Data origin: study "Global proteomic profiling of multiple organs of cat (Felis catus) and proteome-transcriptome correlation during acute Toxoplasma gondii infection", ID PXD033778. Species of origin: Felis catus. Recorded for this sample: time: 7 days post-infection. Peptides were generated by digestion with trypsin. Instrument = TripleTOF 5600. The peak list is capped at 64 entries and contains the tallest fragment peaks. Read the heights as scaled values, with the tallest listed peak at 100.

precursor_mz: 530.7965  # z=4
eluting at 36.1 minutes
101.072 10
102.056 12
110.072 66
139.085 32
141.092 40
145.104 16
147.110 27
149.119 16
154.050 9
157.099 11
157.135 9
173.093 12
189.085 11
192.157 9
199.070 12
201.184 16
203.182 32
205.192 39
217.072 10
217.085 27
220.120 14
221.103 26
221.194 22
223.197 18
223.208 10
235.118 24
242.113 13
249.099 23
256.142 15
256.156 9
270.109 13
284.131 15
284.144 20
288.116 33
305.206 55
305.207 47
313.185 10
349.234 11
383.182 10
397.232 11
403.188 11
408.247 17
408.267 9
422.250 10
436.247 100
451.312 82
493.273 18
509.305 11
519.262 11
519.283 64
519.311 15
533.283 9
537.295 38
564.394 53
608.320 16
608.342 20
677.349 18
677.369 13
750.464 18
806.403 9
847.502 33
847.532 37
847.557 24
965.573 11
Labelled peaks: 110.072 -> Imm-H | 288.116 -> int. ASE | 305.207 -> cleaved tag | 313.185 -> int. ALQ | 408.247 -> a1 | 436.247 -> b1 | 451.312 -> y1 | 509.305 -> a2 | 519.283 -> b2-H2O | 537.295 -> b2 | 564.394 -> y2 | 608.320 -> b3 | 677.349 -> b4-H2O | 750.464 -> y3 | 806.403 -> b5-H2O | 847.532 -> y4
Proposed peptide: [iTRAQ8plex]-MTASEALQHPWLK[iTRAQ8plex] 0.99
Mass error: -6.6 ppm
Share of listed intensity explained: 42%
Source protein: Titin (TTN, A0ABI8A553)
Position in protein: 33637-33649
Taxon: Felis catus